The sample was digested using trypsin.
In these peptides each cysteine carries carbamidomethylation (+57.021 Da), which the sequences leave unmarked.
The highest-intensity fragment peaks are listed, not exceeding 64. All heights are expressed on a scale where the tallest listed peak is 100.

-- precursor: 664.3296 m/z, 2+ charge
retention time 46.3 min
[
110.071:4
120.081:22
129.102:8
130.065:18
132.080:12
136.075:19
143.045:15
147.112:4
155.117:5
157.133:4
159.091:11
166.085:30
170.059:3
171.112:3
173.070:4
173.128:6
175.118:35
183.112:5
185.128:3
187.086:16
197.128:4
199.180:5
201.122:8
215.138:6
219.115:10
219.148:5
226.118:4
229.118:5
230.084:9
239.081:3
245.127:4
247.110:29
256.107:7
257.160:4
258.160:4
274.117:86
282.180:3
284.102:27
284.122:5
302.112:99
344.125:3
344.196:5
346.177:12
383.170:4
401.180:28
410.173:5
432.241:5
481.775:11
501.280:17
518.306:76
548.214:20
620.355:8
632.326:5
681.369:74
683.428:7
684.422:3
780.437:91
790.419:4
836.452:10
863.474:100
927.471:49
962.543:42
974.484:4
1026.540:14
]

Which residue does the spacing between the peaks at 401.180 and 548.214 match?
The gap comes to 147.034. The residue that fits is methionine (M) with oxidation, residue mass 147.035.

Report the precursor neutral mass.
Mass (neutral) 1326.645 Da, computed as (m/z − 1.00728) × 2.

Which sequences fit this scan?
DWVM(+15.99)VYPFVR - 99%

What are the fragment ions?
863.474 -> y7-64 | 302.112 -> b2 | 780.437 -> y6 | 274.117 -> a2 | 518.306 -> y4 | 681.369 -> y5 | 927.471 -> y7 | 962.543 -> y8-64 | 175.118 -> y1 | 247.110 -> internal VM(+15.99) | 401.180 -> b3 | 284.102 -> b2-18 | 120.081 -> imm F | 548.214 -> b4 | 136.075 -> imm Y | 501.280 -> y4-17 | 1026.540 -> y8 | 346.177 -> internal VM(+15.99)V | 159.091 -> imm W | 219.115 -> internal VM(+15.99)-28 | 410.173 -> internal M(+15.99)VY | 632.326 -> precursor-64^2 | 344.196 -> internal PFV | 383.170 -> b3-18 | 245.127 -> internal PF | 257.160 -> y2-17